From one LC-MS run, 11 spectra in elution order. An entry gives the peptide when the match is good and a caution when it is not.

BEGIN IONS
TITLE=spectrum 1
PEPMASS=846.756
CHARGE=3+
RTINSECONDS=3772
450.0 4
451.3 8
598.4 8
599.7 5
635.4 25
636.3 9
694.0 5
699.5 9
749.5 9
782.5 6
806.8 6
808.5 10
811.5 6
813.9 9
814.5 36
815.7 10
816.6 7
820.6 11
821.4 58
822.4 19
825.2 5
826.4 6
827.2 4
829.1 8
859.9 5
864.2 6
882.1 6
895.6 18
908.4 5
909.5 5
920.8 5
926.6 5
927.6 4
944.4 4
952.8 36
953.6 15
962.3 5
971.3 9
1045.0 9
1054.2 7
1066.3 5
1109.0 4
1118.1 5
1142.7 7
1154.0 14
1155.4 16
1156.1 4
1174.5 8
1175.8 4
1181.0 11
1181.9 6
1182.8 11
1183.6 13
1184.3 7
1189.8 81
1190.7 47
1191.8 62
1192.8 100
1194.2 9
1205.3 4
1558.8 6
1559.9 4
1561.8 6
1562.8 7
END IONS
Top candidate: [TMTpro]-SQDADSPGSSGAPENLTFK[TMTpro] + a sodium ion in place of a proton (+21.982 Da) (site open) (weak)
Ion assignments: 451.3 y1; 598.4 y2; 699.5 y3; 926.6 y5; 1174.5 y7; 952.8 y16++; 635.4 b3; 821.4 b5; 908.4 b6; 971.3 b17++; 1045.0 b18++; 636.3 b3 iso1; 822.4 b5 iso1

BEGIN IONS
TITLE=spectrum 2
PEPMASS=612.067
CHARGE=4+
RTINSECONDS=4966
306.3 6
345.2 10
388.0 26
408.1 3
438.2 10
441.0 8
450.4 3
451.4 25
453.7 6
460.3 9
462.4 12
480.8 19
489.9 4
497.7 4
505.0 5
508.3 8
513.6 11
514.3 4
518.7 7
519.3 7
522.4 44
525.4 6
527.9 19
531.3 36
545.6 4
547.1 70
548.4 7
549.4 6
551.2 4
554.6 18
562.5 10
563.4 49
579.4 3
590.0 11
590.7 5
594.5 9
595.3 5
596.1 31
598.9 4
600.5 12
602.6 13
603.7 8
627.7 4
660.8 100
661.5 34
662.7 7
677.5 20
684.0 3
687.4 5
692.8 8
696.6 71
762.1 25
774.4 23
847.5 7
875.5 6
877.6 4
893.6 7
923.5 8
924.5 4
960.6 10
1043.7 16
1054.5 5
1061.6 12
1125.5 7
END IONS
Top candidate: WLHNEDQMAVEK[TMTpro]LSDGIR (very strong)
Formula: C100[13C]7H170N28[15N]2O33S
Bond coverage: 9 of 17
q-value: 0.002
From protein: Transaldolase (TALDO1, P37837)
Ion assignments: 345.2 y3; 460.3 y4; 547.1 y5; 660.8 y9++; 696.6 y10++; 762.1 y11++; 551.2 b4; 923.5 b7; 462.4 b7++; 1054.5 b8; 527.9 b8++; 1125.5 b9; 563.4 b9++; 677.5 b11++; 893.6 b12++; 596.1 b12+++; 554.6 b9-H2O++ or b9-NH3++; 924.5 b7 iso1

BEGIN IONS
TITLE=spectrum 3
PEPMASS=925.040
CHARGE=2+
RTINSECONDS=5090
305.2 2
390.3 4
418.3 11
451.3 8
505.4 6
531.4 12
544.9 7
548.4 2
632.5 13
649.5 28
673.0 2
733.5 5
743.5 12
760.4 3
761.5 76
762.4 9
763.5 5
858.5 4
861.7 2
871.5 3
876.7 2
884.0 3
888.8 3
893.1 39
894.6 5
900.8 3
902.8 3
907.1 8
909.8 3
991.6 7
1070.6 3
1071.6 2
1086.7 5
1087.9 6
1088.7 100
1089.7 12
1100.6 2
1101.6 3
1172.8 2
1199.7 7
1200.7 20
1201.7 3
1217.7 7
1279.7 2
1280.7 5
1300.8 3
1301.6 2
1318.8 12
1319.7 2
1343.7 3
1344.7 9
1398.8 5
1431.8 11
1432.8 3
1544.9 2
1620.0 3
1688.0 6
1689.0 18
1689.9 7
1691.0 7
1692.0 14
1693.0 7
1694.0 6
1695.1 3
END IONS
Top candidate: [TMTpro]-LLTEPPMNPTK[TMTpro] (very strong)
Formula: C71[13C]14H143N15[15N]4O23S
Bond coverage: 9 of 10
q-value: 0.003
From protein: Actin-related protein 2 (ACTR2, P61160)
Peptide ends: one end was not made by the enzyme
Ion assignments: 451.3 y1; 649.5 y3; 763.5 y4; 894.6 y5; 991.6 y6; 1088.7 y7; 544.9 y7++; 1217.7 y8; 1318.8 y9; 1431.8 y10; 418.3 b1; 531.4 b2; 632.5 b3; 761.5 b4; 858.5 b5; 1086.7 b7; 1200.7 b8; 1398.8 b10; 1070.6 y7-H2O; 1199.7 y8-H2O; 1300.8 y9-H2O; 743.5 b4-H2O; 1279.7 b9-H2O; 1280.7 b9-NH3; 390.3 a1; 733.5 a4; 762.4 b4 iso1; 1089.7 y7 iso1; 1201.7 b8 iso1; 1301.6 y9-H2O iso1; 1319.7 y9 iso1; 1432.8 y10 iso1

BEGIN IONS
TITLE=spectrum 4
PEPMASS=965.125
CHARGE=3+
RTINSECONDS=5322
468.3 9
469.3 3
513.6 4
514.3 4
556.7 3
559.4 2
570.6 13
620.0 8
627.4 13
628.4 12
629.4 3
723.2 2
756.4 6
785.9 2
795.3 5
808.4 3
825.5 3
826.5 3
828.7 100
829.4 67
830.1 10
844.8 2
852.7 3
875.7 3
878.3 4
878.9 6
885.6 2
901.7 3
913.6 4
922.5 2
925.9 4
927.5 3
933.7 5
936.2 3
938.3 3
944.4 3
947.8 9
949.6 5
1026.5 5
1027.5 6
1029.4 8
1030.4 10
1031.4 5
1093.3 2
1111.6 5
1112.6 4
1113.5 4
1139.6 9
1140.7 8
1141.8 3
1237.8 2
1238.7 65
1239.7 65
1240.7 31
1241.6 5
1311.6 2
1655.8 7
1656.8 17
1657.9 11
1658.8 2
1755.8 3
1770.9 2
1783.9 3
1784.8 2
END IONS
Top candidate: [TMTpro]-YPDQW[Dioxidation]IVPGGGM[Oxidation]EPEEEPGGAAVR (very weak); or [TMTpro]-YPDQW[Dioxidation]IVP[Oxidation]GGGMEPEEEPGGAAVR (very weak)
Ion assignments for the leading candidate: 627.4 y7; 756.4 y8; 885.6 y9; 1111.6 y11; 1655.8 y17; 828.7 y17++; 468.3 b1; 808.4 b4; 1026.5 b5; 1139.6 b6; 570.6 b6++; 1238.7 b7; 469.3 b1 iso1; 1112.6 y11 iso1

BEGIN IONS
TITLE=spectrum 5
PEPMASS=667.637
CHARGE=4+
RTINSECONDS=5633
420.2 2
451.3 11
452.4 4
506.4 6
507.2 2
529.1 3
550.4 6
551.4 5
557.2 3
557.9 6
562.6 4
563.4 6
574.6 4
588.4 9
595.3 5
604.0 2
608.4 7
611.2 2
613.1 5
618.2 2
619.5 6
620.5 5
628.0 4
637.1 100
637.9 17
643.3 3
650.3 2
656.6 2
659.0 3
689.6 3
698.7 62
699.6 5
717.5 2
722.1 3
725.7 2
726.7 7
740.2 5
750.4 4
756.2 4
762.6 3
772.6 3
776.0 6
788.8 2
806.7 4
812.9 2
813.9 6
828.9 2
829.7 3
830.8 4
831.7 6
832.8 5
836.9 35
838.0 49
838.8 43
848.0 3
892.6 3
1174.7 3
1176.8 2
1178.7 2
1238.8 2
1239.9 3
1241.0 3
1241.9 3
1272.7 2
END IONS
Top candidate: [TMTpro]-DREGFFTN[Deamidated]GLTLGAK[TMTpro]K[TMTpro] (very strong)
Formula: C102[13C]21H198N24[15N]6O34
Bond coverage: 3 of 15
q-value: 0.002
From protein: Profilin-2 (PFN2, P35080)
Ion assignments: 451.3 y1; 698.7 y8++; 420.2 b1; 1272.7 b8; 637.1 b8++; 452.4 y1 iso1

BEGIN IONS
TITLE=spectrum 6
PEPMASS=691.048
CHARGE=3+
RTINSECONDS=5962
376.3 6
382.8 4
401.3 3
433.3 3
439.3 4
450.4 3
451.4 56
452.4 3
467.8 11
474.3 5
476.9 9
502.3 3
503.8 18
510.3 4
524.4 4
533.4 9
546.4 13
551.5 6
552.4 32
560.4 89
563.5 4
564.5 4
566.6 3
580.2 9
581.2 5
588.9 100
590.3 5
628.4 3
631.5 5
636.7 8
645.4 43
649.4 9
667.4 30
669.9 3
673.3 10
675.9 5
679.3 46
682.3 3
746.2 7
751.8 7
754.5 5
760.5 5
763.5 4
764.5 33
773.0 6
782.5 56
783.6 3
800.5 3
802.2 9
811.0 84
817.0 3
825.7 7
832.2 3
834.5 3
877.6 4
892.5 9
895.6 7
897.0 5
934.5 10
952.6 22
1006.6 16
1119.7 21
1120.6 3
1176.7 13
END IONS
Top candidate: [TMTpro]-QIW[Dioxidation]QNLGLDDTK[TMTpro] (strong)
Formula: C79[13C]14H149N19[15N]4O29
Bond coverage: 10 of 11
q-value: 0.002
From protein: Alanine--tRNA ligase, cytoplasmic (AARS1, P49588)
Ion assignments: 451.4 y1; 552.4 y2; 667.4 y3; 782.5 y4; 895.6 y5; 952.6 y6; 476.9 y6++; 533.4 y7++; 763.5 y10++; 546.4 b2; 764.5 b3; 892.5 b4; 1006.6 b5; 503.8 b5++; 1119.7 b6; 560.4 b6++; 1176.7 b7; 588.9 b7++; 645.4 b8++; 760.5 b10++; 811.0 b11++; 649.4 y3-H2O; 877.6 y5-H2O; 934.5 y6-H2O; 467.8 y6-H2O++; 636.7 b8-H2O++; 802.2 b11-H2O++; 452.4 y1 iso1; 783.6 y4 iso1; 1120.6 b6 iso1

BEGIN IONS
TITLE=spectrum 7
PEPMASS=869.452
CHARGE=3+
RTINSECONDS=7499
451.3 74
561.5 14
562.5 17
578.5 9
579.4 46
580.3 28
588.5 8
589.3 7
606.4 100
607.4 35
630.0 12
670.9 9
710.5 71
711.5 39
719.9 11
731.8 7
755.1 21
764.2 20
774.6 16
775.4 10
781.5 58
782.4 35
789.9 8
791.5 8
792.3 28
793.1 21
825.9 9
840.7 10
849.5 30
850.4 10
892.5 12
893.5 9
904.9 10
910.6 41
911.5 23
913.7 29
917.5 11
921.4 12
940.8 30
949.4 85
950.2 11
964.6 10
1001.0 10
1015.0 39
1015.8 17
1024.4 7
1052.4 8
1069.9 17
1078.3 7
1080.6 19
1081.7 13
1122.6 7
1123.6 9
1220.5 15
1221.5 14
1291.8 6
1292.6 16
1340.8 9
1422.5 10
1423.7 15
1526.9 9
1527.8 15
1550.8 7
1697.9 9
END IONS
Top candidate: [TMTpro]-TSLPAW[Trp->Kynurenin]SAAM[Oxidation]DAGLEAMQK[TMTpro] (strong)
Formula: C100[13C]14H186N24[15N]4O36S2
Bond coverage: 12 of 18
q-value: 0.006
From protein: Triokinase/FMN cyclase (TKFC, Q3LXA3)
Ion assignments: 451.3 y1; 579.4 y2; 710.5 y3; 781.5 y4; 910.6 y5; 1080.6 y7; 1001.0 y16++; 606.4 b3; 774.6 b5; 964.6 b6; 1122.6 b8; 1340.8 b10; 670.9 b10++; 1526.9 b12; 764.2 b12++; 792.3 b13++; 913.7 b15++; 949.4 b16++; 1015.0 b17++; 561.5 y2-H2O; 892.5 y5-H2O; 755.1 b12-H2O++; 578.5 a3; 607.4 b3 iso1; 711.5 y3 iso1; 775.4 b5 iso1; 782.4 y4 iso1; 911.5 y5 iso1; 1081.7 y7 iso1

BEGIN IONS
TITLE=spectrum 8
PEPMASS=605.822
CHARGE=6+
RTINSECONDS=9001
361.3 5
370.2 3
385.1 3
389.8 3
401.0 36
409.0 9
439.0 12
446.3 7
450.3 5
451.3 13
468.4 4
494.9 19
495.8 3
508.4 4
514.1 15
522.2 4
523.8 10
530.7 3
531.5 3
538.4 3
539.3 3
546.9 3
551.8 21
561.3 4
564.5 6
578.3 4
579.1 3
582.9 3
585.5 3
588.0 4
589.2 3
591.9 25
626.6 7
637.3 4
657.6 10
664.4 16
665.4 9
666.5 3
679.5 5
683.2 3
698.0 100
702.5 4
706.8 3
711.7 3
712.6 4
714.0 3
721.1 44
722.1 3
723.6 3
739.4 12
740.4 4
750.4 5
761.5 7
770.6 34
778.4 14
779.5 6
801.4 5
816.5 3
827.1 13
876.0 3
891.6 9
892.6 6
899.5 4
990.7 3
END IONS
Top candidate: [TMTpro]-YASIC[Carbamidomethyl]QQN[Deamidated]GIVPIVEPEILPDGDHDLK[TMTpro] (strong)
Formula: C149[13C]14H259N35[15N]4O51S
Bond coverage: 16 of 26
Ion assignments: 451.3 y1; 564.5 y2; 679.5 y3; 816.5 y4; 409.0 y4++; 494.9 y6++; 657.6 y9++; 778.4 y11++; 827.1 y12++; 891.6 y13++; 698.0 y16+++; 468.4 b1; 539.3 b2; 739.4 b4; 899.5 b5; 664.4 b9++; 721.1 b10++; 770.6 b11++; 740.4 b4 iso1

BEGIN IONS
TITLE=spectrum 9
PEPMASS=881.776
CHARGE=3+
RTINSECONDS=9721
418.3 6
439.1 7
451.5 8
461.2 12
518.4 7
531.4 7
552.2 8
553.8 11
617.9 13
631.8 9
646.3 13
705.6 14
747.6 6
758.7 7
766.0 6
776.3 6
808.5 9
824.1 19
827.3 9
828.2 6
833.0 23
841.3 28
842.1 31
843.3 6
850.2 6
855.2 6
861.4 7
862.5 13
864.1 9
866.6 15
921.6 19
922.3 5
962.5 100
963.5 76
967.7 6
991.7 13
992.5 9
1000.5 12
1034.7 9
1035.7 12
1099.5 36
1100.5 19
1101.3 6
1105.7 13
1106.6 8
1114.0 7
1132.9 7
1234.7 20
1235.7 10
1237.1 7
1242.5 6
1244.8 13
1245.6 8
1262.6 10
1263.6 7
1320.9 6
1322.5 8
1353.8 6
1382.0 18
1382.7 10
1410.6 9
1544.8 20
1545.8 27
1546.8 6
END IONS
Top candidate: [TMTpro]-LIDW[Dioxidation]GLAEFYHPGQEYNVR (strong)
Formula: C116[13C]7H176N28[15N]2O35
Bond coverage: 11 of 18
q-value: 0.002
Ion assignments: 808.5 y6; 962.5 y8; 1099.5 y9; 1262.6 y10; 631.8 y10++; 705.6 y11++; 418.3 b1; 531.4 b2; 646.3 b3; 921.6 b5; 1034.7 b6; 1105.7 b7; 1234.7 b8; 617.9 b8++; 1544.8 b10; 841.3 b11++; 963.5 y8 iso1; 1100.5 y9 iso1; 1106.6 b7 iso1; 1235.7 b8 iso1; 1263.6 y10 iso1

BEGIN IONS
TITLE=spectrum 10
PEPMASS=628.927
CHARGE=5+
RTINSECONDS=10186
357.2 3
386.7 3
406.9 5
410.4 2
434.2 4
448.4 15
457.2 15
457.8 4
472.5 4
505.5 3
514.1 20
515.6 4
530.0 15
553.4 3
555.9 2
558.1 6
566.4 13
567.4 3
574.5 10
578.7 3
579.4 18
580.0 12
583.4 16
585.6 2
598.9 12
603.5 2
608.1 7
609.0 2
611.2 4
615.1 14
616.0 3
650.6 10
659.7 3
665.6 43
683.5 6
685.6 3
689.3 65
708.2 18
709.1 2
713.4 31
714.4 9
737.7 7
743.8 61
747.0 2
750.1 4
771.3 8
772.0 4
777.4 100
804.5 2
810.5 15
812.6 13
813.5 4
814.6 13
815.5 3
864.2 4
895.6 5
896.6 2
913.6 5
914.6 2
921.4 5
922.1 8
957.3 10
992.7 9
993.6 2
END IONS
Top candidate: [TMTpro]-GFGFVTYATVEEVDAAMNARPHK[TMTpro] + a sodium ion in place of a proton (+21.982 Da) (site open) (strong)
Ion assignments: 514.1 y6++; 579.4 y7++; 615.1 y8++; 650.6 y9++; 708.2 y10++; 598.9 y13+++; 665.6 y15+++; 689.3 y16+++; 743.8 y17+++; 777.4 y18+++; 810.5 y19+++; 566.4 b3; 713.4 b4; 812.6 b5; 913.6 b6; 574.5 b8++; 814.6 b12++; 957.3 b15++; 992.7 b16++; 567.4 b3 iso1; 714.4 b4 iso1; 813.5 b5 iso1; 914.6 b6 iso1

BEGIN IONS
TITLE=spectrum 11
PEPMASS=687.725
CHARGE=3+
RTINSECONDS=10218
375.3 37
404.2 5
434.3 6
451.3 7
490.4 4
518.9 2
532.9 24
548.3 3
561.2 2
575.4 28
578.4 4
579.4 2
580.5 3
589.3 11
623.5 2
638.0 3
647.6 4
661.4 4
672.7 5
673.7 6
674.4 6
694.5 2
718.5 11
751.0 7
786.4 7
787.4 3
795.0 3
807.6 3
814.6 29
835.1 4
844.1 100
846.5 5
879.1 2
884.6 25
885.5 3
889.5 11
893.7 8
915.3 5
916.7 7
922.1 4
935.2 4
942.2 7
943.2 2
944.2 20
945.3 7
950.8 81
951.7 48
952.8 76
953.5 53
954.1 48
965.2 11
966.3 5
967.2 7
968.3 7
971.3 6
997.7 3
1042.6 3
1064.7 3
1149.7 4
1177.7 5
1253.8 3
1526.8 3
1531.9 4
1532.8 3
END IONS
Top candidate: unidentified

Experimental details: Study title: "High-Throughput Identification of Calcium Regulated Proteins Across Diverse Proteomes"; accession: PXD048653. Biological source: Homo sapiens. The sample: strain: HEK293T; material: cell lysate, soluble fraction after heating; treatment: thermal gradient 42-62 °C (PISA); fraction: 2. Enzyme used for proteolysis: trypsin. The measurements used Orbitrap Eclipse as the mass spectrometer and CID for fragmentation. Expect fragment mass errors of up to 0.5 m/z.